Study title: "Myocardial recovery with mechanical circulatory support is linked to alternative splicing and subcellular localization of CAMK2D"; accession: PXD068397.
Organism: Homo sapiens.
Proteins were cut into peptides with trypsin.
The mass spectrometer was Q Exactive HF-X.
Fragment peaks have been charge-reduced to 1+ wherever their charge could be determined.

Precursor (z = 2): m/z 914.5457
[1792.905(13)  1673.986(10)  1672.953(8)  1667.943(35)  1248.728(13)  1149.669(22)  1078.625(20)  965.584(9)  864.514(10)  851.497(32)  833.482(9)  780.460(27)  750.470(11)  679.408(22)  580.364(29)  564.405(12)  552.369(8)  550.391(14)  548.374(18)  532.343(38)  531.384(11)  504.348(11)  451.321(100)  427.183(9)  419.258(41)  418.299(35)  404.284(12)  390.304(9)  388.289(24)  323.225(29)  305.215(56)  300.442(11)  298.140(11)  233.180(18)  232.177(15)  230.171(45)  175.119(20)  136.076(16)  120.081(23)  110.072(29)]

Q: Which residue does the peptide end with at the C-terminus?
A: K, lysine.

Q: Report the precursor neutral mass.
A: Applying (m/z − 1.00728) × 2 yields 1827.077 Da.

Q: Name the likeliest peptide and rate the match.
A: (tmtpro)-NLFTALNAVEK(tmtpro)
Estimated probability: 99%
Other candidates: none found

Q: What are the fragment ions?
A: y1 (451.32) | y2 (580.36) | y4 (750.47) | y5 (864.51) | b1 (419.26) | b2 (532.34) | b3 (679.41) | b4 (780.46) | b5 (851.50) | b7 (1078.63) | b8 (1149.67) | b9 (1248.73) | b5-H2O (833.48) | a2 (504.35) | Imm-F (120.08) | intact tag (305.22)

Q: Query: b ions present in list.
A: b1, b2, b3, b4, b5, b7, b8 and b9.

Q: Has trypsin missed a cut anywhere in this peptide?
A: Missed sites: 0.

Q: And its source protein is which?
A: Microtubule-associated tumor suppressor 1 (MTUS1, Q9ULD2), residues 867 to 877.